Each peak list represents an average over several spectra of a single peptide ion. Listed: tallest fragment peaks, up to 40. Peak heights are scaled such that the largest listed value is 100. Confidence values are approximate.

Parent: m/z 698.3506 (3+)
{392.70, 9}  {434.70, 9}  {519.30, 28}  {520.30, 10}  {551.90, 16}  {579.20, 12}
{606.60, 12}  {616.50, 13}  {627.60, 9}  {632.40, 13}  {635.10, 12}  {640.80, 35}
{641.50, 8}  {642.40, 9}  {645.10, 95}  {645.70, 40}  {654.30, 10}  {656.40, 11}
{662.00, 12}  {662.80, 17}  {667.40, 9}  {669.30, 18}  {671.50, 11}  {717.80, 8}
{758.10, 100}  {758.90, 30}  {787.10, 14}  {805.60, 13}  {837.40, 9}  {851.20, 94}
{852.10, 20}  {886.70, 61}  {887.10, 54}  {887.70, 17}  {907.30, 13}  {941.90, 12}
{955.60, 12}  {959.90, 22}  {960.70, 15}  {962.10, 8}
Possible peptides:
1. SSM[+15.9949]AWILGEFSHVIPTSSK (very high)
Mods: oxidation on M3
Elemental formula: C94H145N23O29S
Matched intensity: 53%
Cleavages seen: 10 of 18
Protein match: AP-1 complex subunit beta-1 (apl2, O43079)
Location: 448-466
Organism: Schizosaccharomyces pombe
Order not fixed by the main ion series: S11-V13, P15-K19
Ion assignments:
mz,ion
519.30,y5
520.30,y5 isotope
551.90,y10 2+
579.20,b5
616.50,y11 2+
632.40,y6
640.80,y17 3+
645.10,y12 2+
758.10,y14 2+
851.20,y15 2+
886.70,y16 2+
955.60,y9

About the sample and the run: The sample was sourced from Schizosaccharomyces pombe. Fragmentation = CID. The fragment scans are low resolution (about ±0.5 m/z).